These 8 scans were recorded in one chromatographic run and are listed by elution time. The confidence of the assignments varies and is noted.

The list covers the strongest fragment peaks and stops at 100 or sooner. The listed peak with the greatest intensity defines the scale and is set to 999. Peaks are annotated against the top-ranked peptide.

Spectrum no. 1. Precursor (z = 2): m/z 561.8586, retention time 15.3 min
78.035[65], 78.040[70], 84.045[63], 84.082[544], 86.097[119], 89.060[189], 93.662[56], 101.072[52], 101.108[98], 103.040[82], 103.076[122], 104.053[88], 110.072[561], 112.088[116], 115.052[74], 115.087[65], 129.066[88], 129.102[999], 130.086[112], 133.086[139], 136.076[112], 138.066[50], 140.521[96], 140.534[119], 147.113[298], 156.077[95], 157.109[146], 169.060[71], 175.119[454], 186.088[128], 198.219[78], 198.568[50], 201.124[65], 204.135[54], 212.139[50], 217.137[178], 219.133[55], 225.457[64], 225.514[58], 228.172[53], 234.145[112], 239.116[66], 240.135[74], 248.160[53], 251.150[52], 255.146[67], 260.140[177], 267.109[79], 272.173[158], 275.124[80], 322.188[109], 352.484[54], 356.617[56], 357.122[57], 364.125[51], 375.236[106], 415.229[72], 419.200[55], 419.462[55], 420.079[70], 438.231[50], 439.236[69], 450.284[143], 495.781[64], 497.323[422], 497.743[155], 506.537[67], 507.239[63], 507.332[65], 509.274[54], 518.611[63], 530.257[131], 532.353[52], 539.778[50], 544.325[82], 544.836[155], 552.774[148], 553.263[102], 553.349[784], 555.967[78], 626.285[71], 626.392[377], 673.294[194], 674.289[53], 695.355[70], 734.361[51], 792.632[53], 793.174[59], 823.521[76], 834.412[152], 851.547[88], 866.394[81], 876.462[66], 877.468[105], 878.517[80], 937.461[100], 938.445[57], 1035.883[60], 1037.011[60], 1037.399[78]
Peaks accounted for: {"y1 +R": 175.119, "y2 +P": 272.173, "y4 +PK": 497.323, "b2 +KV": 228.172, "b5 +IRE": 626.392, "b7 +PK": 851.547, "y1-H2O": 157.109, "y2-NH3": 255.146, "y7-NH3": 878.517, "a1": 101.108, "p-NH3 2+": 553.349, "immonium E-H2O": 84.045, "immonium K-NH3": 84.082, "immonium L/I": 86.097, "immonium R-NH3": 112.088}
Likeliest peptide: KVIREPKPR [0.90]
Cleavages seen: 4 of 8 | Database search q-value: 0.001 | Organism: Homo sapiens

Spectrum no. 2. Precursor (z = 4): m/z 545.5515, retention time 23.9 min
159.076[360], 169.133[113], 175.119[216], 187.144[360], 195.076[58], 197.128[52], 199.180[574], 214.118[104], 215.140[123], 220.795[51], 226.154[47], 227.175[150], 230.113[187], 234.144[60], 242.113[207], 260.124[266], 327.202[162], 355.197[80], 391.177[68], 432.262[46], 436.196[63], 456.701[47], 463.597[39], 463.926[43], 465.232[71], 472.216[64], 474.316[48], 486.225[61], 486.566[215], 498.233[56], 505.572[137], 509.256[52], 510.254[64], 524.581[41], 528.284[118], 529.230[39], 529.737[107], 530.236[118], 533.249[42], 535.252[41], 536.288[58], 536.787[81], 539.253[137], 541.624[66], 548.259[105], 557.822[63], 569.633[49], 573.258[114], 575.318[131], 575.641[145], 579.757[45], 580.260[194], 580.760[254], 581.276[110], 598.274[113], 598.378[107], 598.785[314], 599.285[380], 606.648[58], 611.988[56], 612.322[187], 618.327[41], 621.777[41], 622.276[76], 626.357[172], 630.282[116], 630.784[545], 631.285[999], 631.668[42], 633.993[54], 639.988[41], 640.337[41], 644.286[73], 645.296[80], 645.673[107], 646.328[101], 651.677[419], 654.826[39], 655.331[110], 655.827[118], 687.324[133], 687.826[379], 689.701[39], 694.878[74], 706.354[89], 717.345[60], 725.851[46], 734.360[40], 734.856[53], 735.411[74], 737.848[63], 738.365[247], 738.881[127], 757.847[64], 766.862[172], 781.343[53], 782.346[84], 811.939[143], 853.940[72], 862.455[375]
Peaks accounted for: {"y1 +R": 175.119, "y3 +TR": 432.262, "y9 2+": 557.822, "y10 2+ +H": 626.357, "y11 2+ +H": 694.878, "y11 3+": 463.597, "y13 2+ +FS": 811.939, "y13 3+": 541.624, "y14 2+ +T": 862.455, "y14 3+": 575.318, "y16 3+ +TQ": 651.677, "b2 +LI": 227.175, "y14-NH3 2+": 853.940, "a2": 199.180}
Likeliest peptide: LITQTFSHHNQLAQKTRR [0.90]
Cleavages seen: 8 of 17 | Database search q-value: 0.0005 | Organism: Homo sapiens

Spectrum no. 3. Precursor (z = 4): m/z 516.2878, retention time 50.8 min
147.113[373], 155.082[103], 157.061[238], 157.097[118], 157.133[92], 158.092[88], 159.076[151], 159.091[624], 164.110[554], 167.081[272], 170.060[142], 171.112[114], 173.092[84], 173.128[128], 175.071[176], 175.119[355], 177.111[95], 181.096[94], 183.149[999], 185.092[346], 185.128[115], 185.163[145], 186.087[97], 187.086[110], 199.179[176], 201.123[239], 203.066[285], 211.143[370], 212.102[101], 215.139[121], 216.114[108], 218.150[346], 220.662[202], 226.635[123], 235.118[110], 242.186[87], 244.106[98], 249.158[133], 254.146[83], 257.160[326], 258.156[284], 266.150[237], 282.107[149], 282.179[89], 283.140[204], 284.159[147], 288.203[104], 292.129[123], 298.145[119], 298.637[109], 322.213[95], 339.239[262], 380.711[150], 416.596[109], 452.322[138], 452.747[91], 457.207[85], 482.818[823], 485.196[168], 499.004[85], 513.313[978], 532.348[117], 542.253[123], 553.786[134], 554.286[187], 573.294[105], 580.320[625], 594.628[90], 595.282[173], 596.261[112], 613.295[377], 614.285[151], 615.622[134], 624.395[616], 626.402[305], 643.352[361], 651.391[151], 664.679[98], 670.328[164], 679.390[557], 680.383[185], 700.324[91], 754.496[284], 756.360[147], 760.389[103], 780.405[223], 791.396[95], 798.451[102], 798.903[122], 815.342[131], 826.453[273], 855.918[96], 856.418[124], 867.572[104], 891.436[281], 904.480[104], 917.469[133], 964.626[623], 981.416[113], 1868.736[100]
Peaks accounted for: {"y1 +R": 175.119, "y4 +PLQ": 513.313, "y4 2+": 257.160, "y5 +I": 626.402, "y6 +K": 754.496, "y7 +L": 867.572, "y8 +P": 964.626, "y8 2+": 482.818, "y8 3+": 322.213, "y9 2+ +V": 532.348, "y11 2+ +PS": 624.395, "y11 3+": 416.596, "b2 +SD": 203.066, "b5 +KPN": 542.253, "b6 +A": 613.295, "b7 +S": 700.324, "b8 +D": 815.342, "y1-NH3": 158.092, "b6-H2O": 595.282, "b6-NH3": 596.261, "b6-H2O 2+": 298.145, "b6-NH3 2+": 298.637, "b10-H2O": 981.416, "a2": 175.071, "PSV-H2O internal": 266.150, "PNA internal": 283.140, "PSV internal": 284.159, "PLK internal": 339.239, "PLKI internal": 452.322, "PNASD internal": 485.196}
Likeliest peptide: SDKPNASDPSVPLKIPLQR [0.99]
Cleavages seen: 12 of 18 | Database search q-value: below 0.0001 | Organism: Homo sapiens

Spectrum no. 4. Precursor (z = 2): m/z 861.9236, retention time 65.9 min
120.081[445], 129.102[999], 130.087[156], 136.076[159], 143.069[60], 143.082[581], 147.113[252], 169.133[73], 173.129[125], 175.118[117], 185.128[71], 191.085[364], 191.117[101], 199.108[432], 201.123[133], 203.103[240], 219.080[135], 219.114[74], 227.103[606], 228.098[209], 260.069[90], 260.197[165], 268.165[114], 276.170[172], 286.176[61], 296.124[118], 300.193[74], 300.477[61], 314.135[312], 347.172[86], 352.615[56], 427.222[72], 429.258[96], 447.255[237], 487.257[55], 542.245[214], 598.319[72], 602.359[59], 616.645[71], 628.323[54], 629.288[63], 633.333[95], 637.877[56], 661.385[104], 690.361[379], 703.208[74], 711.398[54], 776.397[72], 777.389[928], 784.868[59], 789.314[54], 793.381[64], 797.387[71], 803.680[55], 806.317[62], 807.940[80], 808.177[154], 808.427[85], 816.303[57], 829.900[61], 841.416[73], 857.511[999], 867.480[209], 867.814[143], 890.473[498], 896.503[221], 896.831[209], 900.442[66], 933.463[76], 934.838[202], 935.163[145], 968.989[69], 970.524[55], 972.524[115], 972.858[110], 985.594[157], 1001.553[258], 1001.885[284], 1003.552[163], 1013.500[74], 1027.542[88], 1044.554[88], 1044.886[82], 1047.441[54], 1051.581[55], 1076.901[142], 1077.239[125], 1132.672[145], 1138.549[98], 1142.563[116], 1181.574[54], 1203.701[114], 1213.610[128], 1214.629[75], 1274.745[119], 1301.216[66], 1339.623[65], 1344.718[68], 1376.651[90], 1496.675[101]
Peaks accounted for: {"y2 +PS": 203.103, "y5 +RGA": 487.257, "y9": 970.524, "y10 +G": 1027.542, "y11 +D": 1142.563, "y12 +A": 1213.610, "y13 +Y": 1376.651, "b2 +AF": 219.114, "b3 +Q": 347.172, "y12-H2O 2+": 598.319, "a2": 191.117, "immonium F": 120.081, "immonium Y": 136.076}
Likeliest peptide: AFQYADGLEQLRGAPS [0.90]
Cleavages seen: 8 of 15 | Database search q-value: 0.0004 | Organism: Homo sapiens

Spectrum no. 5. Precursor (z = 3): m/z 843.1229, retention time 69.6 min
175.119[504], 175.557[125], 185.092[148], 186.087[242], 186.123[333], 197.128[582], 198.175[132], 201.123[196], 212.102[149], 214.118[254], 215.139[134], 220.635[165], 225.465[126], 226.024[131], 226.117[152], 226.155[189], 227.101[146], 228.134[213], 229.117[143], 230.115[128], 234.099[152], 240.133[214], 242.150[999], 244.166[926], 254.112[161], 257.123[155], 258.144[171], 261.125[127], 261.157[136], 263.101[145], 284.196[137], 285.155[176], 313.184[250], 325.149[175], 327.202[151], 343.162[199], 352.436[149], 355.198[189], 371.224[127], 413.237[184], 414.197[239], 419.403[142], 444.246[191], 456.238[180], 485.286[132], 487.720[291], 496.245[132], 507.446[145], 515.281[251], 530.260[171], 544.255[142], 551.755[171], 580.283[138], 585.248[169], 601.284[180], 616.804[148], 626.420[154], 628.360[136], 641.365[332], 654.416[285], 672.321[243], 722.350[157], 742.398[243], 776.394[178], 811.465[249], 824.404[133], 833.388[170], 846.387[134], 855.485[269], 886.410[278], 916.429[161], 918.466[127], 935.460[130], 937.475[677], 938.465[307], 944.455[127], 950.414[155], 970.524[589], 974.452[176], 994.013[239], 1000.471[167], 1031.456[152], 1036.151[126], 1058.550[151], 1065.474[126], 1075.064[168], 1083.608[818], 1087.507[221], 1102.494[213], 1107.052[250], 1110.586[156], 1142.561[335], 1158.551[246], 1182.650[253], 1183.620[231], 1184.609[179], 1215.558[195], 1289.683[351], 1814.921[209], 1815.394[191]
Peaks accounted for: {"y1 +R": 175.119, "y6": 641.365, "y8 +GL": 811.465, "y12": 1289.683, "y17 2+": 937.475, "y18 2+ +I": 994.013, "b3 +AVI": 284.196, "b4 +E": 413.237, "b6 +KI": 654.416, "b10": 1110.586, "b14-H2O 2+": 776.394, "a6": 626.420}
Likeliest peptide: AVIEKIPEDDKPSFFGLPANIAR [0.90]
Cleavages seen: 9 of 22 | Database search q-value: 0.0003 | Organism: Homo sapiens
Probable second peptide in the scan: AAVAGEDGRM(ox)IAGQVLDINLAAEPK, 3+, precursor 842.44. Ions: b3 242.150, y2 244.166, b4 313.184, y4 444.246, y5 515.281, y6 628.360, y8 855.485, b12 1158.551

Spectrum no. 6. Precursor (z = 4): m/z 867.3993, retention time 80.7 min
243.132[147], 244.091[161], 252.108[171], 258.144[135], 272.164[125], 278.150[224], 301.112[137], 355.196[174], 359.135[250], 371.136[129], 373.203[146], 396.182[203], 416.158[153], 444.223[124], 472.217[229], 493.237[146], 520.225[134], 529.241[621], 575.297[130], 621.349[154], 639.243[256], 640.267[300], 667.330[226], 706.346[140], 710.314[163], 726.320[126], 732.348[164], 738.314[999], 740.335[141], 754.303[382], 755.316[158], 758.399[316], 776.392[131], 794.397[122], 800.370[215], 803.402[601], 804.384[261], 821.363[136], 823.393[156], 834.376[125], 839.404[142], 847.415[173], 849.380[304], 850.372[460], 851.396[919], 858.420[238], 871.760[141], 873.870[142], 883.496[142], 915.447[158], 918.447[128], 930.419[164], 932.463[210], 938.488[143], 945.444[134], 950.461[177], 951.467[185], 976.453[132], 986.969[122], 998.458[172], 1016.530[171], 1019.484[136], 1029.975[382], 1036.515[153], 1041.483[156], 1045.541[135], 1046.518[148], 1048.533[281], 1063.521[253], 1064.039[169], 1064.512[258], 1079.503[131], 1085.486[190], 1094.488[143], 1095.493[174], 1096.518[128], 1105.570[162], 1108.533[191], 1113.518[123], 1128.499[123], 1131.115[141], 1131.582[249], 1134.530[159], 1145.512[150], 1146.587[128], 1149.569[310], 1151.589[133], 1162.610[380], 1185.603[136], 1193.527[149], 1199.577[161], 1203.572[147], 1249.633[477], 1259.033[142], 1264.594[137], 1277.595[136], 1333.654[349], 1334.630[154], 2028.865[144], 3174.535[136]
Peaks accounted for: {"y2 +MK": 278.150, "y9": 1096.518, "y17 2+": 1029.975, "y18 2+ +E": 1094.488, "b2 +NH": 252.108, "b7": 639.243, "b8 +V": 738.314, "b9 +I": 851.396, "b10 +V": 950.461, "b11 +N": 1064.512, "y9-NH3": 1079.503, "y18-H2O 2+": 1085.486, "y20-NH3 2+": 1193.527, "b9-NH3": 834.376, "b10-H2O": 932.463, "a8": 710.314, "a11": 1036.515, "EGG internal": 244.091, "EGGG internal": 301.112, "b10 isotope": 951.467}
Likeliest peptide: NHSEGGGVIVNNTESILM(ox)SYDHVELTFNDMK [0.85]; something unlisted [0.15]
Cleavages seen: 10 of 30 | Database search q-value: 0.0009 | Organism: Homo sapiens

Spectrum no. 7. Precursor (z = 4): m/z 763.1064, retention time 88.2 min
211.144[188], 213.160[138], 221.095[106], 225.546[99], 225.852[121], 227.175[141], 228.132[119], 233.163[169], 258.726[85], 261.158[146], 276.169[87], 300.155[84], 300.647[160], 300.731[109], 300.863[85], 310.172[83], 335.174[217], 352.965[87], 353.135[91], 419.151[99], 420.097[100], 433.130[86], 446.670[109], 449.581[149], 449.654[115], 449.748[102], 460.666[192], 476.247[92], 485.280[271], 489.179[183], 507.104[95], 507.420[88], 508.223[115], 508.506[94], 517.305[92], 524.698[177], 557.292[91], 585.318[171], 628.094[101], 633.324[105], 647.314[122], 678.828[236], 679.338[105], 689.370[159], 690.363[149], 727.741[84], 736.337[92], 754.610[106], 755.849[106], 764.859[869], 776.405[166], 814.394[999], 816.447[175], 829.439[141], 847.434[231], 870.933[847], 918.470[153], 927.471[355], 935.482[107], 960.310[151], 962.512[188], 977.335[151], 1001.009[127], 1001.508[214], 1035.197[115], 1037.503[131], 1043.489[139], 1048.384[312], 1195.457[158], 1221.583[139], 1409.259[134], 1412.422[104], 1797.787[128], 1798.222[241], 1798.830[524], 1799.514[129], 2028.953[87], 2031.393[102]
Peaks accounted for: {"y3 +MGK": 335.174, "y5 +HL": 585.318, "y12 2+": 678.828, "y13 2+ +D": 736.337, "y14 2+ +G": 764.859, "y15 2+ +V": 814.394, "y16 2+ +I": 870.933, "y17 2+ +L": 927.471, "y18 2+ +F": 1001.009, "y14-H2O 2+": 755.849, "y17-H2O 2+": 918.470, "y23-H2O 2+": 1221.583, "b9-H2O": 960.310, "y18 2+ isotope": 1001.508}
Likeliest peptide: (pyro)-QM(ox)EVCEVCGAFLIVGDAQSRVDDHLMGK [0.90]
Cleavages seen: 9 of 27 | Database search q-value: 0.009 | Organism: Homo sapiens

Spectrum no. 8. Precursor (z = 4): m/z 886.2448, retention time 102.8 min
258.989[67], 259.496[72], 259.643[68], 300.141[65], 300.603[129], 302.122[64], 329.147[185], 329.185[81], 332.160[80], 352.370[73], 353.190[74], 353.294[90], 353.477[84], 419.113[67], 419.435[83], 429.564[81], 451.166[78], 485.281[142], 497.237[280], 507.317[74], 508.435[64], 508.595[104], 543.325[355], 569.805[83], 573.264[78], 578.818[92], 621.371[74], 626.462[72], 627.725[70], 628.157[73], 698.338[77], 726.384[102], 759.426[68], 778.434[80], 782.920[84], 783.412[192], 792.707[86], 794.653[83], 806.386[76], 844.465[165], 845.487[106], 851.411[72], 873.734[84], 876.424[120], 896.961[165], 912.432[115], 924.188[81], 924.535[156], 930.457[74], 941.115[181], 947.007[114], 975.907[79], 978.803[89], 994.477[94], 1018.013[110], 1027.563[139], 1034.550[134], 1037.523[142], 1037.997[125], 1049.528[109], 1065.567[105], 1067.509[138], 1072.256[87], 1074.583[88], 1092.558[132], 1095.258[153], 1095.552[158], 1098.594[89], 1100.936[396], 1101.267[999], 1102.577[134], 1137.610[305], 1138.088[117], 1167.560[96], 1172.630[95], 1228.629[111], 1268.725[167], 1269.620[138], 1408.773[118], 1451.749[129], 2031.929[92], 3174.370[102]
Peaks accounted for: {"y5": 543.325, "y13": 1451.749, "y13 2+": 726.384, "y14 2+ +I": 782.920, "y21 2+": 1137.610, "y30 3+": 1100.936, "b3 +LQS": 329.185, "b11": 1268.725, "b10-NH3 2+": 569.805, "y30 3+ isotope": 1101.267}
Likeliest peptide: LQSLTDDLRLLPALTVLDIHDNQLTSLPSAIR [0.60]; something unlisted [0.40]

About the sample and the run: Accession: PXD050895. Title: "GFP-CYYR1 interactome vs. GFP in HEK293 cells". The origin of the sample is Homo sapiens. The sample: strain: HEK293; material: cell lysate; extract: GFP-Trap affinity pull-down. Peptides were produced with trypsin as the protease. The mass spectrometer used was Q Exactive HF-X, with HCD as the fragmentation method.